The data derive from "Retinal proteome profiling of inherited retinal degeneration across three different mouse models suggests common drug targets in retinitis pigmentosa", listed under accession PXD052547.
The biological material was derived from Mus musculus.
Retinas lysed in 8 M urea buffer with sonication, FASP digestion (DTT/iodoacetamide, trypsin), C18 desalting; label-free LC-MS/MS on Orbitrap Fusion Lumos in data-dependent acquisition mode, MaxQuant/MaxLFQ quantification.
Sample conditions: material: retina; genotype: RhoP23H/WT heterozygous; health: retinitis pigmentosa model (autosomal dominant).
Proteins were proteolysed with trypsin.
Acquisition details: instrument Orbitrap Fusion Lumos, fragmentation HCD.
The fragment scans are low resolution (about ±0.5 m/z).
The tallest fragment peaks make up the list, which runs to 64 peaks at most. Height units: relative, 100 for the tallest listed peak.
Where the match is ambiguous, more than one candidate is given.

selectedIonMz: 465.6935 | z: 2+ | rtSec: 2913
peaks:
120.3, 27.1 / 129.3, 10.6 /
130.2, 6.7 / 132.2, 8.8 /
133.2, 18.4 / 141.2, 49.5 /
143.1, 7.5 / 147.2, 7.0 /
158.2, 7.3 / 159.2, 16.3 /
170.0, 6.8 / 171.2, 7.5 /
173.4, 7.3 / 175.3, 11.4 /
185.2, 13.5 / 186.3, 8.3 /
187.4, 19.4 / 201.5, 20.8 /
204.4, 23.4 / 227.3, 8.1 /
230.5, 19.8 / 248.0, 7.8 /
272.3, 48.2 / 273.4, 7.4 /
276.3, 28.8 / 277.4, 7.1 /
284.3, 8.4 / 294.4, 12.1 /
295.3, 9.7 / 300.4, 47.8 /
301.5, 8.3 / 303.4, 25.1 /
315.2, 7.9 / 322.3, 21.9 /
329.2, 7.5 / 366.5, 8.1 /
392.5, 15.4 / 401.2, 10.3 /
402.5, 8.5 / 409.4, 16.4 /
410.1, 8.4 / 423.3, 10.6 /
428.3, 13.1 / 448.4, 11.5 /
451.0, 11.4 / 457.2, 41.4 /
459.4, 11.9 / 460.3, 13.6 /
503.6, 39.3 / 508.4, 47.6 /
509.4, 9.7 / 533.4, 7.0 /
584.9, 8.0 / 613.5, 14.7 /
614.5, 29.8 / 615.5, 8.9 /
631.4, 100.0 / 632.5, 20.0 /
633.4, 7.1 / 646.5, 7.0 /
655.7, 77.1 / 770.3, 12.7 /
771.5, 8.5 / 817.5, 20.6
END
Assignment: C(+57.02)DFGEFR
Certainty: 99%
Chemical formula: C40H55N11O13S
Monoisotopic mass: 929.3702 Da
Mass error: +2.5 ppm
Backbone bonds with an ion: 5 of 6
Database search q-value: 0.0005
Precursor neutral mass: 929.372 Da
Fragment matches: y_5 655.7; y_4 508.4; precursor-H2O++ 457.2; b_2 276.3; imm F 120.3; y_2 322.3; a_1 133.2; y_6 770.3; y_1 175.3; b_3 423.3; y_4 isotope 509.4; y_1-NH3 158.2